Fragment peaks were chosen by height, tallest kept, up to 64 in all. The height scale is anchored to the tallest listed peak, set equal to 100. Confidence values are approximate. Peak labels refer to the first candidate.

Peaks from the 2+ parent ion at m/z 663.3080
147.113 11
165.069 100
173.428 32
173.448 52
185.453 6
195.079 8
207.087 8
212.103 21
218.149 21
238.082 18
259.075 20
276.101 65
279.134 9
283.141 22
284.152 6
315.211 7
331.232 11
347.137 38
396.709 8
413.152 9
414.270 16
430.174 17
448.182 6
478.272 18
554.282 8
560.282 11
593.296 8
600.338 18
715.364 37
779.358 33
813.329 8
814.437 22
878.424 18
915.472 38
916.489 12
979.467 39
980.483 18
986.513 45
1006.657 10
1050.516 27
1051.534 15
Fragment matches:
| m/z | ion |
|---|---|
| 147.113 | y1 |
| 212.103 | b2-CH4SO |
| 218.149 | y2 |
| 259.075 | b2-NH3 |
| 276.101 | b2 |
| 283.141 | b3-CH4SO |
| 331.232 | y3 |
| 347.137 | b3 |
| 414.270 | y4-CH4SO |
| 430.174 | b4-H2O |
| 448.182 | b4 |
| 478.272 | y4 |
| 593.296 | y5 |
| 600.338 | y6-CH4SO |
| 715.364 | y7-CH4SO |
| 779.358 | y7 |
| 878.424 | y8 |
| 915.472 | y9-CH4SO |
| 979.467 | y9 |
| 986.513 | y10-CH4SO |
| 1050.516 | y10 |
Candidate peptides:
1. M[+15.9949]QATVDADM[+15.9949]LAK	0.99
Mods: oxidation on M1 and oxidation on M9
Theoretical neutral mass: 1324.6003 Da
Precursor mass error: +0.9 ppm
Intensity explained: 59%
Organism: Clostridioides difficile
Observed mass: 1324.601 Da

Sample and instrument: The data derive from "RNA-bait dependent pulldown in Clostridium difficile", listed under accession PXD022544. Material from Clostridioides difficile 630 was analysed. Recorded for this sample: strain: 630; material: cell lysate; extract: RNA-bait pull-down eluate (streptavidin beads). Digestion: trypsin. Acquisition details: instrument Orbitrap Fusion, fragmentation HCD.